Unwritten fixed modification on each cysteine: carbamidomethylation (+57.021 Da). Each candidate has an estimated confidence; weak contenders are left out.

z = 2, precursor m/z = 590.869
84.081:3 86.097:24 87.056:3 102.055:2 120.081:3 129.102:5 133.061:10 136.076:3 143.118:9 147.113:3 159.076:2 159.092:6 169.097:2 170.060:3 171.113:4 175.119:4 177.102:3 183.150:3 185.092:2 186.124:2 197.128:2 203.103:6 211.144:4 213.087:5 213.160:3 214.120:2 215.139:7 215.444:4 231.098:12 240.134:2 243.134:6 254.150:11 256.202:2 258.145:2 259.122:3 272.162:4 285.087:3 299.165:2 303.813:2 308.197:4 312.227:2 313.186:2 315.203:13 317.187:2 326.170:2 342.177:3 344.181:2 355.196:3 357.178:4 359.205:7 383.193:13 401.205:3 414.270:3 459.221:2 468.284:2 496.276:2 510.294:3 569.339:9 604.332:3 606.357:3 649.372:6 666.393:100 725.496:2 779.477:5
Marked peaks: 147.113: y1 | 315.203: y3 | 414.270: y4 | 725.496: y7 | 243.134: b2 | 357.178: b3 | 129.102: y1-H2O | 215.139: a2 | 84.081: Imm-K-NH3 | 86.097: Imm-L/I | 87.056: Imm-N | 102.055: Imm-E
Best hit: IENVVLVVPAK (confidence 99%)
Modified residues: none; Formula: C55H97N13O15; Calculated mass: 1179.7227 Da; Bond coverage: 6 of 10; Source protein: Xaa-Pro aminopeptidase 1 (Xpnpep1, Q6P1B1); Location: 536-546; Protein's organism: Mus musculus; Stretches of unproven order: I1-E2, V5-V7, P9-A10
Likely co-fragmented peptide: GLTEIPPIPSR [z=2] - 171.113: b2 | 175.119: y1 | 272.162: b3 | 359.205: y3 | 401.205: b4 | 569.339: y5 | 666.393: y6 | 779.477: y7

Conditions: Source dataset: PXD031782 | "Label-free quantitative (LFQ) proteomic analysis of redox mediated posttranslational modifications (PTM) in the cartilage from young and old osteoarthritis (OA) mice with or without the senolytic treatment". This sample is of Mus musculus origin. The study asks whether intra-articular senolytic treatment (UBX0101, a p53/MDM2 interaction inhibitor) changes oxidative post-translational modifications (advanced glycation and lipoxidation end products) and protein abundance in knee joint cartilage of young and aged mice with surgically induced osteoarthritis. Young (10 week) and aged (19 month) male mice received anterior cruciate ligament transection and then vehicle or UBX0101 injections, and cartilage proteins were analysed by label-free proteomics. Sample details: strain: C57BL/6; material: knee joint cartilage; health: osteoarthritis (anterior cruciate ligament transection). Protein cleavage by trypsin. The experiment used Q Exactive HF as its mass spectrometer.